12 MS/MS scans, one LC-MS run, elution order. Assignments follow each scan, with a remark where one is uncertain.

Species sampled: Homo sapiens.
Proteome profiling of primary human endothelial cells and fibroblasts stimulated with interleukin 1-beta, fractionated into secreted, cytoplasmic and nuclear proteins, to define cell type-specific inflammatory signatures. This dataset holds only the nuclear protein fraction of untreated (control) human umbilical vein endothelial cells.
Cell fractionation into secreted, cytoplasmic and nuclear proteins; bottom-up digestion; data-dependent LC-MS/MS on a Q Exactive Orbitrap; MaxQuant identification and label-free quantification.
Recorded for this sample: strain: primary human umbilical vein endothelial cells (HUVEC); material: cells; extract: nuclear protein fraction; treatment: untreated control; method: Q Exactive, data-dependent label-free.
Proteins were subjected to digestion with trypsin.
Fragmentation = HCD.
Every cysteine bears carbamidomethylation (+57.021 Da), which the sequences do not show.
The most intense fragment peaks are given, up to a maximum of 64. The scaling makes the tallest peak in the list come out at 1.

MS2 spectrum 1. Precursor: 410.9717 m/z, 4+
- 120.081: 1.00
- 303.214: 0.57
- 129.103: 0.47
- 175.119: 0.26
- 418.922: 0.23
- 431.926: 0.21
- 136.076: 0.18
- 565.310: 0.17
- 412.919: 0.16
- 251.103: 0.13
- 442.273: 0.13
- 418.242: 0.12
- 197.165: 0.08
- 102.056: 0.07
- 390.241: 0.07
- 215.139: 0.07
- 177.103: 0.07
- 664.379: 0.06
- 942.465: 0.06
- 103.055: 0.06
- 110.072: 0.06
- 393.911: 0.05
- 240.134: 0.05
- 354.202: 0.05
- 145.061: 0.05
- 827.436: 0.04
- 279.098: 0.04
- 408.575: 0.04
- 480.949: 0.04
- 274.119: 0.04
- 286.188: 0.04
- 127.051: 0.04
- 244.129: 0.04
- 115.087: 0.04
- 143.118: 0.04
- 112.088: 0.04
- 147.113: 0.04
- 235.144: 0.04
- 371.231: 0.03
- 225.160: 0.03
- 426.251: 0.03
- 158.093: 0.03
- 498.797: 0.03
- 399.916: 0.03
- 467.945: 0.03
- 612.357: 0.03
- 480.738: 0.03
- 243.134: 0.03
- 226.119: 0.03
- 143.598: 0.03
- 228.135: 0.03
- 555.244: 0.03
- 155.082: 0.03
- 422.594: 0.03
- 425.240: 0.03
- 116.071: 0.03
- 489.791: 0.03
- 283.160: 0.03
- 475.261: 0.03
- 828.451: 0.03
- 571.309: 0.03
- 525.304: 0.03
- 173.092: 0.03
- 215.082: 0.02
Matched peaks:
102.056 Imm-E
112.088 Imm-R-NH3
120.081 Imm-F
136.076 Imm-Y
143.598 y2-NH3++
158.093 y1-NH3
175.119 y1
215.139 internal LE-CO
225.160 b2-NH3
243.134 internal LE
244.129 internal KD
251.103 internal DY-CO
279.098 internal DY
283.160 y4++
286.188 y2-NH3
303.214 y2
354.202 b3-NH3
371.231 b3
418.242 y3
425.240 b4-NH3
442.273 b4
480.738 b8-NH3++
565.310 y4
571.309 b5
664.379 y5
827.436 y6
942.465 y7
Peptide matches:
1. KLEAEKDYVFDKR	very strong

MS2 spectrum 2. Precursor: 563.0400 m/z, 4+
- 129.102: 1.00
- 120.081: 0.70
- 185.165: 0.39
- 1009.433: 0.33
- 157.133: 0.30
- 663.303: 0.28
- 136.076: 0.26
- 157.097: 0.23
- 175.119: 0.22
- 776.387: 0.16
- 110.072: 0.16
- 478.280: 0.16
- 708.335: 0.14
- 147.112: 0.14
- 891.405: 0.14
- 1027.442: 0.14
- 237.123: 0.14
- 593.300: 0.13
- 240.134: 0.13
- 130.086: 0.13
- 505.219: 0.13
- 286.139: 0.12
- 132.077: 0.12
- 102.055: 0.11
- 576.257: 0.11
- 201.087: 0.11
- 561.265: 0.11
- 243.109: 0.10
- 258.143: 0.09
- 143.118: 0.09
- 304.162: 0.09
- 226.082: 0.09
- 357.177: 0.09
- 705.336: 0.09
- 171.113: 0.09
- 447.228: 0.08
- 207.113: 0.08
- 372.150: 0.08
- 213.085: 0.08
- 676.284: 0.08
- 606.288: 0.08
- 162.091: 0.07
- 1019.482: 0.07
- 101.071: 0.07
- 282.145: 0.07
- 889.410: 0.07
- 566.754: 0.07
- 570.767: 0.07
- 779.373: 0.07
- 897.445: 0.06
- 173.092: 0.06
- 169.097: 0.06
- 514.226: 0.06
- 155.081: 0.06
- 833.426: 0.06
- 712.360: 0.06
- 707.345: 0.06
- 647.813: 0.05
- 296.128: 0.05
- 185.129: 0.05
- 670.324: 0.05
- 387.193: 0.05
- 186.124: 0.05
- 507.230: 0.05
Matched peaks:
101.071 Imm-Q
102.055 Imm-E
120.081 Imm-F
129.102 y1-H2O
130.086 y1-NH3
147.112 y1
185.165 a2
258.143 y2-H2O
387.193 y3-H2O
647.813 y11++
705.336 y6
776.387 y13++
891.405 y8
897.445 y15++
1019.482 y9
Peptide matches:
1. LVN[Deamidated]QEIEKFQKGEGKDEEK	weak
2. LVNQ[Deamidated]EIEKFQKGEGKDEEK	very weak
3. LVNQEIEKFQKGEGKDEEK with an M+1 precursor	very weak

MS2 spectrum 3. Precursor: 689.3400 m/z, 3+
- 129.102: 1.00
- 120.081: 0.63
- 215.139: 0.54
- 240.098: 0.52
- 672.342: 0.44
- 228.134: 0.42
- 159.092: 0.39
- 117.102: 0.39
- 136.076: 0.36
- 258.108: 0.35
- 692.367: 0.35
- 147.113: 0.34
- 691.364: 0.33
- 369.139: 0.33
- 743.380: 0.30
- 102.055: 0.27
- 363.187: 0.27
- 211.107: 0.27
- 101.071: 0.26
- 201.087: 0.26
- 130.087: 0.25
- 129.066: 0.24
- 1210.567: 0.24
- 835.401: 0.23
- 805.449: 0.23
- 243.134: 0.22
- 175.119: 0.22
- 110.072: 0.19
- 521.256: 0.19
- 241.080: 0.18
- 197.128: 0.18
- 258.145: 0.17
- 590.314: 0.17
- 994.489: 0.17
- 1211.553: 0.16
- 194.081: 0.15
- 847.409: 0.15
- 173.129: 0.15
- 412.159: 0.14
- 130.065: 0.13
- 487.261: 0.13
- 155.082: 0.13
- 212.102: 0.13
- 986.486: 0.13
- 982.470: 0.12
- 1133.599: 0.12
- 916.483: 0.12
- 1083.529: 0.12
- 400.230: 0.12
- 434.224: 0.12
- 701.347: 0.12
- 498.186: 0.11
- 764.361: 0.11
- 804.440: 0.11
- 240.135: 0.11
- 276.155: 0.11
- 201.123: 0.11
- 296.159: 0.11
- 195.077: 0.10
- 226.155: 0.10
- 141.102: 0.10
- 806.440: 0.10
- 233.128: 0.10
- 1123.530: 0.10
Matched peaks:
101.071 Imm-Q
102.055 Imm-E
120.081 Imm-F
129.102 y1-H2O
130.087 y1-NH3
147.113 y1
211.107 b2-NH3
228.134 b2
258.145 y2-H2O
276.155 y2
363.187 y3
590.314 y5
701.347 y6-NH3
847.409 y7
994.489 y8
1123.530 y9
1210.567 y10
Peptide matches:
1. VQEQELKSEFEQNLSEK with an M+1 precursor	strong

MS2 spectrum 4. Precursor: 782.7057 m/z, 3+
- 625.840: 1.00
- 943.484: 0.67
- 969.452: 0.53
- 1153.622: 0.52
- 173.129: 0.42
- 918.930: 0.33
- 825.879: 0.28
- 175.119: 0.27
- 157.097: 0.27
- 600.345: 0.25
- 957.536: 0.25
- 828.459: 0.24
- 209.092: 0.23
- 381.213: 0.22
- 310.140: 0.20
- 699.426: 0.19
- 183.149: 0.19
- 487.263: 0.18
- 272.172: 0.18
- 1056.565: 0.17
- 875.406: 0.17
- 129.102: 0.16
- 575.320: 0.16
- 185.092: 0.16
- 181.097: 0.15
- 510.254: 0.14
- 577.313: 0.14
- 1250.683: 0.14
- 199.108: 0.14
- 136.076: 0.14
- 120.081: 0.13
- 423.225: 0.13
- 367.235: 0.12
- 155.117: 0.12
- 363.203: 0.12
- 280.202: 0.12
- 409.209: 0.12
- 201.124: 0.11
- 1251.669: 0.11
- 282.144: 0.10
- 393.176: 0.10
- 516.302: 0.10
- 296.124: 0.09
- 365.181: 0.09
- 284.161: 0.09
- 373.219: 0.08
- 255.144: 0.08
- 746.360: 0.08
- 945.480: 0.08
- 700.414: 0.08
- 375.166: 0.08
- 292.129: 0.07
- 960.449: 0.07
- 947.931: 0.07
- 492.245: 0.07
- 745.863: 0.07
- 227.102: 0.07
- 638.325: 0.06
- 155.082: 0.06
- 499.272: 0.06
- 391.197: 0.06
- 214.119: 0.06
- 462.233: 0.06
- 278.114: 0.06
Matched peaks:
175.119 y1
181.097 a2
209.092 b2
282.144 a3
292.129 b3-H2O
310.140 b3
381.213 a4
391.197 b4-H2O
409.209 b4
492.245 b5-H2O
499.272 y4-NH3
510.254 b5
516.302 y4
745.863 y13++
746.360 y13++ 13C
825.879 y14++
875.406 y15++
918.930 y16++
960.449 y17-H2O++
969.452 y17++
Peptide matches:
1. [Gln->pyro-Glu]-QPTVTSVCSETSQELAEGQRR	strong

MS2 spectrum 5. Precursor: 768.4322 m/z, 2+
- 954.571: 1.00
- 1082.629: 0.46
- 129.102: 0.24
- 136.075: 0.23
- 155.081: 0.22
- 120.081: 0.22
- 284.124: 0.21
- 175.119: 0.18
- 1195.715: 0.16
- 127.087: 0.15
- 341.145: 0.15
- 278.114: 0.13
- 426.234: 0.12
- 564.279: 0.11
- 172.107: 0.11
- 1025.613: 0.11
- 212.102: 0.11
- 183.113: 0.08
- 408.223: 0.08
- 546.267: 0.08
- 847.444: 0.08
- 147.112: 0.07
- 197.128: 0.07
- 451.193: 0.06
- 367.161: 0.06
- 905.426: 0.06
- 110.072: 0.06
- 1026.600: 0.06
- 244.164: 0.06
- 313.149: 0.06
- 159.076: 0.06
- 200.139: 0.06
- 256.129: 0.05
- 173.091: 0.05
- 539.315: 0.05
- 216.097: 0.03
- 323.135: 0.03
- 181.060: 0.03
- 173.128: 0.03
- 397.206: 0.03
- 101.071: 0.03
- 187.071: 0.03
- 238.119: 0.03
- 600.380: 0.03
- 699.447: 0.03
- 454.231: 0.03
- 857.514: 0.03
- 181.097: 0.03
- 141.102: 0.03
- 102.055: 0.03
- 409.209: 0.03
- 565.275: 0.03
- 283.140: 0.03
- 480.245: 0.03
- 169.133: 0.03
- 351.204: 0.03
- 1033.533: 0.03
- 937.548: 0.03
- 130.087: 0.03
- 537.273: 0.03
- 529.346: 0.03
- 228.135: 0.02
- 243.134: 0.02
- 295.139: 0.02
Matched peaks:
102.055 Imm-E
127.087 a2
155.081 b2
159.076 internal GT
175.119 y1
187.071 internal GE
212.102 b3
238.119 internal PGT-H2O
243.134 internal EL
256.129 internal PGT
283.140 internal GAPG
284.124 internal PGE
313.149 a4
323.135 b4-H2O
341.145 b4
397.206 internal PGEL
426.234 a5
454.231 b5
529.346 y5
539.315 internal PGTVAL
564.279 b7-H2O
600.380 y6
699.447 y7
857.514 y9
937.548 y10-NH3
954.571 y10
1025.613 y11
1082.629 y12
1195.715 y13
Peptide matches:
1. GPGELGAPGTVALVAAR	very strong

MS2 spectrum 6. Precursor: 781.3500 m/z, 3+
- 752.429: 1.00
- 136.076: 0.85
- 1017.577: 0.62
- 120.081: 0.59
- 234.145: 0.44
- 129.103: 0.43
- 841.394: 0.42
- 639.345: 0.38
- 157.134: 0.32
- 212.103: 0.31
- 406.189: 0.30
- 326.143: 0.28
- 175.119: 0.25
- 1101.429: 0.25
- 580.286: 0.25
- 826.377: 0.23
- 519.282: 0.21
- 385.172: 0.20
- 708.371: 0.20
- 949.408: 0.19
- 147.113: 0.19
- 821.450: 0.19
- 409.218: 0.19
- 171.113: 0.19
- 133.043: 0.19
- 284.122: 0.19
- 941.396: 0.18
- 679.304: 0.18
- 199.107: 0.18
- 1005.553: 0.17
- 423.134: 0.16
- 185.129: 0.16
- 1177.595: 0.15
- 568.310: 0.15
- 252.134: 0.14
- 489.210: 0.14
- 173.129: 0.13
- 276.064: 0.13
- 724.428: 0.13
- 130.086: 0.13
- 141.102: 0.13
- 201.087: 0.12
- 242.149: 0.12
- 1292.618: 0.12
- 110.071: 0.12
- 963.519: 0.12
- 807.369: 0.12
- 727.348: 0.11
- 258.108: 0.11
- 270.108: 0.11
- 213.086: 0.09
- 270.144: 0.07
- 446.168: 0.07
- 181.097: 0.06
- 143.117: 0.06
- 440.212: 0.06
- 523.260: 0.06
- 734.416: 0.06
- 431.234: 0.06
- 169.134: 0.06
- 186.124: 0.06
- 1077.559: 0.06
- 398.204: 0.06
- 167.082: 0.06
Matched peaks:
120.081 Imm-F
129.103 y1-H2O
130.086 y1-NH3
133.043 Imm-C(cam)
136.076 Imm-Y
143.117 internal GL-CO
147.113 y1
157.134 internal LA-CO
171.113 internal GL
185.129 internal LA
186.124 b2
212.103 internal PN
213.086 internal PD
234.145 y2
242.149 internal GLA
270.108 internal GPD
276.064 internal CD
398.204 b4
406.189 y4
423.134 internal CDF
440.212 internal LPNN[Deamidated]
446.168 internal CLGD
519.282 y5
568.310 b6
639.345 b7
679.304 y6
734.416 b8-H2O
752.429 b8
826.377 y7
941.396 y8
963.519 b10
1101.429 y9
Peptide matches:
1. KGPDGLALPNN[Deamidated]YCDFCLGDSK	weak
2. KGPDGLALPNNYCDFCLGDSK with an M+1 precursor	very weak
3. KGPDGLALPN[Deamidated]NYCDFCLGDSK	very weak

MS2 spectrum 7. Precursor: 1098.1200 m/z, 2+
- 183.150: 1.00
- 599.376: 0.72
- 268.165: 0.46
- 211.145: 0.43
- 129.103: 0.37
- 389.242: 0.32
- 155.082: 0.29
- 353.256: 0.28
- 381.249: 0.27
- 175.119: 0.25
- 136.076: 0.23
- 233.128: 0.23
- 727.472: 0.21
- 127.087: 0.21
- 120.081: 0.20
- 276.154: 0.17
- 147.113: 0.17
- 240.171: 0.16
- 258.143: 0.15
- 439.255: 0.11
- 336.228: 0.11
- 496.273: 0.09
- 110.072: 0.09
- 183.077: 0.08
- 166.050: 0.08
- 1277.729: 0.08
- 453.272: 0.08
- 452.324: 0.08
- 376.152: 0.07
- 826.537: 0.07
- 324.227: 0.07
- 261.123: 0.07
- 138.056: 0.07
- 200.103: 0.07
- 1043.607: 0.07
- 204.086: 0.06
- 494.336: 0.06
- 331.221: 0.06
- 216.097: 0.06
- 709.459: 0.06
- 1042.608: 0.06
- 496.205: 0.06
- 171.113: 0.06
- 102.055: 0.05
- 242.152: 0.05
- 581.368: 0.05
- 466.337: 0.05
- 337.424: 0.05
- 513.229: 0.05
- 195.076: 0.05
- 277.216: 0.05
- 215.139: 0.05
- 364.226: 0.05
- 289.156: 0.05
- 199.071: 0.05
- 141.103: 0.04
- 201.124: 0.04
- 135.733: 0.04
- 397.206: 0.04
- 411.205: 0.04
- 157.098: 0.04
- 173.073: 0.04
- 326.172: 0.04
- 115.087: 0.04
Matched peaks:
102.055 Imm-E
129.103 y1-H2O
147.113 y1
171.113 b2
240.171 a3
258.143 y2-H2O
268.165 b3
276.154 y2
324.227 internal PIL
353.256 a4
381.249 b4
389.242 y3
439.255 internal PILD
452.324 internal KPIL
453.272 internal PILE
466.337 a5
494.336 b5
581.368 y5-H2O
599.376 y5
709.459 y6-H2O
727.472 y6
826.537 y7
1042.608 y9
1043.607 y9 13C
Peptide matches:
1. IGPILDNSTLQSEVKPILEK with an M+1 precursor	strong

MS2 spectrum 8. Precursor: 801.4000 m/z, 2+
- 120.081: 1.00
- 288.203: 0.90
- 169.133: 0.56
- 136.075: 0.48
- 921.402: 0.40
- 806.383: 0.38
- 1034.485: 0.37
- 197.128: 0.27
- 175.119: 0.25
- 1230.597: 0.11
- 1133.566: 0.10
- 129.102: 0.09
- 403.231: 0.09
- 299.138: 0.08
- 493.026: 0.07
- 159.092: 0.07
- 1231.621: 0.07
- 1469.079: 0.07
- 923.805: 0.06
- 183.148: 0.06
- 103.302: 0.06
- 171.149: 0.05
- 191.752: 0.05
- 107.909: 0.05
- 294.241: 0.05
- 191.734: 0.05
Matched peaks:
120.081 Imm-F
175.119 y1
197.128 a2
288.203 y2
403.231 y3
806.383 y6
921.402 y7
1034.485 y8
1133.566 y9
1230.597 y10
Peptide matches:
1. [Gln->pyro-Glu]-QIFPVLDCKDDLR	very strong

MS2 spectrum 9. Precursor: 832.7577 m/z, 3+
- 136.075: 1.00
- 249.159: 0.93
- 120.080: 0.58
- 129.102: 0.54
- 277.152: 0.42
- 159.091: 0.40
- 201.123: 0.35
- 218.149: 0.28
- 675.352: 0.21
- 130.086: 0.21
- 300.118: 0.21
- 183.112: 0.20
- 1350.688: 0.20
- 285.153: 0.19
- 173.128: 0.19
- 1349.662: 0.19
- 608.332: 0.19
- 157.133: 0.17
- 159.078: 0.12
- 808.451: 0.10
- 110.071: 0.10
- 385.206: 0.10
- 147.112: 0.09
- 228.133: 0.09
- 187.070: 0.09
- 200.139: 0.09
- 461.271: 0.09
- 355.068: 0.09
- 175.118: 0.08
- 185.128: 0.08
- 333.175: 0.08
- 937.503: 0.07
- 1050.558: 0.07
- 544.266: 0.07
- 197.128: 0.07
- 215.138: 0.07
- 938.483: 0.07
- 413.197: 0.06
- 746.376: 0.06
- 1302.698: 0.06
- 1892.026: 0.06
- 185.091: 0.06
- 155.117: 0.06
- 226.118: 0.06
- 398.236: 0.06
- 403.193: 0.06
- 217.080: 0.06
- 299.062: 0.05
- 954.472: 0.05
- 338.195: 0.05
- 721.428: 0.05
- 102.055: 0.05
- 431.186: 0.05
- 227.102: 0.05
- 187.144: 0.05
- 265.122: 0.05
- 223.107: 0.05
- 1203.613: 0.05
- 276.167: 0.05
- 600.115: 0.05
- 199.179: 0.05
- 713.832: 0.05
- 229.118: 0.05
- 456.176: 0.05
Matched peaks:
102.055 Imm-E
120.080 Imm-F
129.102 y1-H2O
130.086 y1-NH3
136.075 Imm-Y
147.112 y1
185.091 internal PS
187.070 internal N[Deamidated]A
200.139 y2-H2O
201.123 y2-NH3
217.080 internal SE
218.149 y2
228.133 internal NL
229.118 internal DL
249.159 a2
276.167 internal FK
277.152 b2
285.153 internal IGN
300.118 internal PSD
333.175 y3
398.236 internal IGNL
413.197 internal PSDL
461.271 y4
544.266 b5-NH3
608.332 y5
675.352 y12++
721.428 y6
746.376 y14++
808.451 y7
937.503 y8
1050.558 y9
1349.662 y12
Peptide matches:
1. LYIGNLSEN[Deamidated]AAPSDLESIFKDAK	weak
2. LYIGN[Deamidated]LSENAAPSDLESIFKDAK	very weak
3. LYIGNLSENAAPSDLESIFKDAK with an M+1 precursor	very weak

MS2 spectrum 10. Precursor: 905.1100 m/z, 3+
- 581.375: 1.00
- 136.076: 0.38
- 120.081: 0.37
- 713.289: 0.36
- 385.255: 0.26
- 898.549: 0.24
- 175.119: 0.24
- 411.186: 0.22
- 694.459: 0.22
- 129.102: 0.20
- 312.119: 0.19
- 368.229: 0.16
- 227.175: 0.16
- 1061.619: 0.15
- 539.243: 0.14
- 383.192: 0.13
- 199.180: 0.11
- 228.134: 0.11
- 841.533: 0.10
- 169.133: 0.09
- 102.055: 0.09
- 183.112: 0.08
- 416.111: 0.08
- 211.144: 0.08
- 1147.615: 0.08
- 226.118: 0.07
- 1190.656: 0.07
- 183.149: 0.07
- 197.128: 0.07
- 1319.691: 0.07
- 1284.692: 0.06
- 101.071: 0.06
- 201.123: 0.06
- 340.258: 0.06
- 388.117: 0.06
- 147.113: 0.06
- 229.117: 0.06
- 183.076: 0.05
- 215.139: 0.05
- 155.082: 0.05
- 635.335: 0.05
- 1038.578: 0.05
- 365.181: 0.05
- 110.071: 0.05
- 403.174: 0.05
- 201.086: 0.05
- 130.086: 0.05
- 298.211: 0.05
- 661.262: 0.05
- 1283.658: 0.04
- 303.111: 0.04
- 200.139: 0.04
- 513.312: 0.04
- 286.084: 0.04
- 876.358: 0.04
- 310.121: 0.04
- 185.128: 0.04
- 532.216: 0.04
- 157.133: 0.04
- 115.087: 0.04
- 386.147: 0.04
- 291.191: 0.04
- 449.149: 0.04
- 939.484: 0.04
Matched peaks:
101.071 a1
102.055 Imm-E
120.081 Imm-F
136.076 Imm-Y
169.133 internal PV-CO
175.119 y1
183.076 b2-NH3
183.149 internal LP-CO
197.128 internal PV
200.139 internal VQ-CO
201.086 internal AE
201.123 internal EV-CO
211.144 internal LP
228.134 internal VQ
229.117 internal EV
291.191 y5++
312.119 b3-NH3
368.229 y3-NH3
385.255 y3
411.186 b4-NH3
539.243 b5-NH3
581.375 y5
694.459 y6
841.533 y7
898.549 y8
1061.619 y9
1190.656 y10
1319.691 y11
Peptide matches:
1. QAEVQMYVCNK[Carbamyl]EEYGFLPVPLR	weak
2. [Carbamyl]-QAEVQMYVCNKEEYGFLPVPLR	weak
The fragments leave the site open.

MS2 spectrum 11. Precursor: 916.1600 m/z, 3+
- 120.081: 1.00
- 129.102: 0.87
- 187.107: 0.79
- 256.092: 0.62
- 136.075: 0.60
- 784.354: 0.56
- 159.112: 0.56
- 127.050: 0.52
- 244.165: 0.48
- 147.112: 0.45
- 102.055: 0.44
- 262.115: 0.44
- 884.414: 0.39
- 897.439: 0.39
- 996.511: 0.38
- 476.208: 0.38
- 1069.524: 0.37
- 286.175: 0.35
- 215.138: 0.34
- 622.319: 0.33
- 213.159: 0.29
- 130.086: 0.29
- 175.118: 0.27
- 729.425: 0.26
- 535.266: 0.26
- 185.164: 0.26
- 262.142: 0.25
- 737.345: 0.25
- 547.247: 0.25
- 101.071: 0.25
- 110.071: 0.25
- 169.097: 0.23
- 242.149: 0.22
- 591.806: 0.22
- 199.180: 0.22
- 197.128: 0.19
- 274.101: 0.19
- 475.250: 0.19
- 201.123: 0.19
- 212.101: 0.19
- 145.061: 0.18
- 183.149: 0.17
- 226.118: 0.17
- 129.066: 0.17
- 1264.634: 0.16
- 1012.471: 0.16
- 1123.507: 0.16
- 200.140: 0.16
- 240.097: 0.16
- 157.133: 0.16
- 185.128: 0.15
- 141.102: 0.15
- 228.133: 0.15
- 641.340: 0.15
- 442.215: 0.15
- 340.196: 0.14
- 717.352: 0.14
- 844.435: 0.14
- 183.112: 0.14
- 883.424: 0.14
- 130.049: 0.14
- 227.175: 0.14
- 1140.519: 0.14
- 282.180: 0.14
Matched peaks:
101.071 Imm-Q
102.055 Imm-E
120.081 Imm-F
129.102 y1-H2O
130.086 y1-NH3
147.112 y1
159.112 a2
169.097 b2-H2O
187.107 b2
262.142 y2
286.175 b3
340.196 internal PNK
475.250 y4
535.266 b10++
591.806 b11++
622.319 y5
641.340 b12++
737.345 y6
884.414 y7
1012.471 y8
1069.524 b10
1123.507 y9-NH3
1140.519 y9
Peptide matches:
1. SVVPNKSNNEIVLVLQQFDFNVDK	strong

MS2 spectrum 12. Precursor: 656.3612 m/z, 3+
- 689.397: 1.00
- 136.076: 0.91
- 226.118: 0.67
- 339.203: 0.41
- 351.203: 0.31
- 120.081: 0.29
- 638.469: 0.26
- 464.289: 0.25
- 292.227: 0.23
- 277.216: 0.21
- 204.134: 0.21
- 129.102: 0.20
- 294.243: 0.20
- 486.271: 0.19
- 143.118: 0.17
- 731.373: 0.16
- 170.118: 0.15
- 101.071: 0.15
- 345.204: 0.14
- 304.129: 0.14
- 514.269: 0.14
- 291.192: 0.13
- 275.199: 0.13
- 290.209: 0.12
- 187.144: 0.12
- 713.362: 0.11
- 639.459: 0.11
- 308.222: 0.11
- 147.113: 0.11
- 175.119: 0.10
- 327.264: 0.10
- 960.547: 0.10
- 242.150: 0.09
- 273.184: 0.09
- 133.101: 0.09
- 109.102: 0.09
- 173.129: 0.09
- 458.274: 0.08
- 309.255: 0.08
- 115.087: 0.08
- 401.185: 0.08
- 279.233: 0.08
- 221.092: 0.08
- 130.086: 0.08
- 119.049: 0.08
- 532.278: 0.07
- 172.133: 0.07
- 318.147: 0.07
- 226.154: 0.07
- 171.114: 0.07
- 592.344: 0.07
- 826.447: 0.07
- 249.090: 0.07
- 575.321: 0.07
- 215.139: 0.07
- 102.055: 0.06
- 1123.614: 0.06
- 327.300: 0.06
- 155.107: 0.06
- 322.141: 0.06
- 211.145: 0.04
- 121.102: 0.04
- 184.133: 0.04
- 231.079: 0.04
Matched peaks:
101.071 Imm-Q
120.081 Imm-F
129.102 y1-H2O
130.086 y1-NH3
136.076 Imm-Y
143.118 a2
147.113 y1
171.114 b2
187.144 internal TL-CO
204.134 y2
211.145 internal IP
215.139 internal TL
221.092 internal YG
226.118 internal PQ
231.079 internal M[Oxidation]T-H2O
242.150 internal LQ
249.090 internal M[Oxidation]T
304.129 internal YGT-H2O
318.147 b3
322.141 internal YGT
339.203 internal IPQ
345.204 y6++
351.203 y3
401.185 b4-H2O
464.289 y4
486.271 internal PQIF
514.269 b5-H2O
532.278 b5
575.321 y5-NH3
592.344 y5
689.397 y6
713.362 b7-H2O
731.373 b7
826.447 b8-H2O
960.547 y9
1123.614 y10
Peptide matches:
1. GLM[Oxidation]TLQALYGTIPQIFGK	very strong